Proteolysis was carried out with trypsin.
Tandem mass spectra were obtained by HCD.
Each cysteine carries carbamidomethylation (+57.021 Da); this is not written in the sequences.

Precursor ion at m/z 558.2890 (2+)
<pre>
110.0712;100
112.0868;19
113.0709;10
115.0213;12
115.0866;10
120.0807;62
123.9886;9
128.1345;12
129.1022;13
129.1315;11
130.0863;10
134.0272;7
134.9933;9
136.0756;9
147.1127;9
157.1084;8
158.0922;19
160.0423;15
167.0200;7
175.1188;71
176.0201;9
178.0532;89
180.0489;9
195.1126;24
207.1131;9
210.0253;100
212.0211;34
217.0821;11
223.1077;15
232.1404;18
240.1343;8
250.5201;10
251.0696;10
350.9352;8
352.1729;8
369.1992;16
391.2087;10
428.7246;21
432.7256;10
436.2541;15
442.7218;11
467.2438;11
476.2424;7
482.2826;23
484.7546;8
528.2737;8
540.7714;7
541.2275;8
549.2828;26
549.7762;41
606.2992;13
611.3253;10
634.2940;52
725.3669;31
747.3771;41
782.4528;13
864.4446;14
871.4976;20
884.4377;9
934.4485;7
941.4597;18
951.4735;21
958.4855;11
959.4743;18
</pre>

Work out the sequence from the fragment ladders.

Precursor neutral mass is 1114.563 Da (m/z 558.2890, charge state 2+).

y series, read from the C-terminus, beginning at water plus a proton (19.018):
y1 175.1188: +156.1010 = R
y2 232.1404: +57.0216 = G
y3 369.1992: +137.0588 = H
y4 482.2826: +113.0834 = L/I
y5 611.3253: +129.0427 = E
y6 725.3669: +114.0416 = N
From the final y ion to the whole peptide (MH+): 390.20 = an unresolved gap

b ladder from the N-terminus, baseline proton = 1.007:
b(n) 391.2087: +390.2014 = an unresolved gap
b(n) 634.2940: +243.0853 = a gap consistent with D + Q, or E + N, or G + W
b(n) 747.3771: +113.0831 = L/I
b(n) 884.4377: +137.0606 = H
b(n) 941.4597: +57.0220 = G
MH+ - H2O - last b ion: 156.10 = R

Putting the steps together: [390.2014]NELHGR. This is not a full sequence. L is written for L/I.

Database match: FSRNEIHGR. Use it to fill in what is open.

390.2014 = FSR (calculated 390.202)
Peptide mass: 1114.563 Da (calculated).

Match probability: 99%
Ions assigned:
110.0712 imm H
112.0868 imm R-NH3
120.0807 imm F
157.1084 y1-H2O
158.0922 y1-NH3
175.1188 y1
207.1131 a2
232.1404 y2
352.1729 y3-NH3
369.1992 y3
391.2087 b3
432.7256 y7-NH3++
442.7218 b7++
476.2424 y8-NH3++
482.2826 y4
484.7546 y8++
549.2828 parent-H2O++
549.7762 parent-NH3++
606.2992 a5
611.3253 y5
634.2940 b5
725.3669 y6
747.3771 b6
864.4446 y7-NH3
884.4377 b7
941.4597 b8
951.4735 y8-NH3